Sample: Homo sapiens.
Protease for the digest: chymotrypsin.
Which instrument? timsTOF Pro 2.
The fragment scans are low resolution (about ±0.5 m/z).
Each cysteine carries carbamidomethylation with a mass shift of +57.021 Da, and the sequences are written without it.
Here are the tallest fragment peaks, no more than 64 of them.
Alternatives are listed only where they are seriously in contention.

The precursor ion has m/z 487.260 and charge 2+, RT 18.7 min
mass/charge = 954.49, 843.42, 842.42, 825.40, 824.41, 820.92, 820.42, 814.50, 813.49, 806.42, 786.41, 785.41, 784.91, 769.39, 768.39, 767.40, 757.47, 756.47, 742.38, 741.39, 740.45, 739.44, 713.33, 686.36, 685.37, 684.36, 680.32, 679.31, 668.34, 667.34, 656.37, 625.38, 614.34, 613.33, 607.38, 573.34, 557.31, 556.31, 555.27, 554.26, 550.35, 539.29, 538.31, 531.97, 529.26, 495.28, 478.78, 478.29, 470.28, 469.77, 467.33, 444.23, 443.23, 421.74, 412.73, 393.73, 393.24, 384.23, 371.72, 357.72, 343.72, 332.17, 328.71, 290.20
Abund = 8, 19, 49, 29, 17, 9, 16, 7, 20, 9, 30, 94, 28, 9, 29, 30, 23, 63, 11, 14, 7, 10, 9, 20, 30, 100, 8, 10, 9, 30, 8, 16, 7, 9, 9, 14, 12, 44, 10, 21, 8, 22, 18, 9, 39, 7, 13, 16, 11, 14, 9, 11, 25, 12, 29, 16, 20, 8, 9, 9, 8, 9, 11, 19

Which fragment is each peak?
y3 +TGL 290.20, y7 756.47, y8 +G 813.49, b4 443.23, b5 +I 556.31, b6 +Q 684.36, b7 +T 785.41, b8 +G 842.42, y7-17 739.44, b5-18 538.31, b5-17 539.29, b6-17 667.34, b7-18 767.40, b7-18^2 384.23, b8-18 824.41, b8-17 825.40, precursor-18^2 478.29, b5+i 557.31, b6-17+i 668.34, b6+i 685.37, y7+i 757.47, b7+i 786.41, b8+i 843.42

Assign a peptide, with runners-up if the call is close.
CGPKIQTGL
Reliability: 99%

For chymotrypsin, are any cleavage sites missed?
Zero missed sites.